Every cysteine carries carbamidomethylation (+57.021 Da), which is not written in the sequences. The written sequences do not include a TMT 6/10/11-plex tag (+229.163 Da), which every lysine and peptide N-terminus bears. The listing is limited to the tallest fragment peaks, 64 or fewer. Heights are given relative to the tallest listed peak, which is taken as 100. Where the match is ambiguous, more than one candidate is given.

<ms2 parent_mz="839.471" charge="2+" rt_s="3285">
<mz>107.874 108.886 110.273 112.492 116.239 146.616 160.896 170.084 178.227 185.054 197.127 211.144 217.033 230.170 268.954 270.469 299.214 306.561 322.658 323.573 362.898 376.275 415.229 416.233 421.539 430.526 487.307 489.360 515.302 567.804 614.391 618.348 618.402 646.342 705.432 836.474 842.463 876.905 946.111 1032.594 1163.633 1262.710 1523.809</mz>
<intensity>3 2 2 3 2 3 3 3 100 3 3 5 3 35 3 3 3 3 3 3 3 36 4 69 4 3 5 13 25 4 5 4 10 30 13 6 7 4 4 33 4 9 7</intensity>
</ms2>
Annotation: b2 416.233, y1 376.275, cleaved tag 230.170, y7 1032.594, b4 646.342, b3 515.302, y4 705.432, y2 489.360, y3 618.402, y9 1262.710, b6 842.463, y5 836.474, a3 487.307, a4 618.348, y8 1163.633, int. PV 197.127
Top hit: ADVMPVMSELK
Assignment confidence: near certain, 99%
PTMs: only the fixed ones
Chemical formula: C68[13C]8H130N14[15N]2O21S2
Calculated mass: 1676.9247 Da
Explained intensity: 62%
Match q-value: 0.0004
Order not fixed by the main ion series: A1-D2, P5-V6

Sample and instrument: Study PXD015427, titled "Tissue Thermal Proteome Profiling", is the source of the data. Sample: Rattus norvegicus. The digestion used trypsin. Fragment spectra were generated by HCD and measured on Q Exactive.